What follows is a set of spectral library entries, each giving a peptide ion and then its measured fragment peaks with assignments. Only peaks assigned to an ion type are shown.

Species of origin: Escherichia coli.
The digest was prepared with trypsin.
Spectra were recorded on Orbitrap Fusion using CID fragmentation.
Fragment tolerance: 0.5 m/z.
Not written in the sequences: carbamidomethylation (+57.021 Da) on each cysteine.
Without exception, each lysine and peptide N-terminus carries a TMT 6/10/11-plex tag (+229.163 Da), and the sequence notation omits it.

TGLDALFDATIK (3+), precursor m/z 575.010
	376.28/630 [y1]
	377.37/79 [y1 M+1]
	400.86/50 [b6(2+)]
	453.41/35 [y6-H2O(2+)]
	474.36/67 [b7(2+)]
	489.40/152 [y2]
	490.43/31 [y2 M+1]
	531.86/92 [b8(2+)]
	568.95/23 [parent-H2O(3+)]
	590.34/81 [y3]
	608.94/115 [b10-H2O(2+)]
	617.88/353 [b10(2+)]
	643.37/23 [y4-H2O]
	661.40/19 [y4]
	665.45/1000 [b11-H2O(2+)]
	674.23/304 [b11(2+)]
	687.36/45 [b5]
	758.44/46 [y5-H2O]
	776.50/20 [y5]
	800.43/124 [b6]
	801.45/28 [b6 M+1]
	947.48/25 [b7]
	1062.57/27 [b8]
	1216.60/23 [b10-H2O]
Estimated probability: 0.99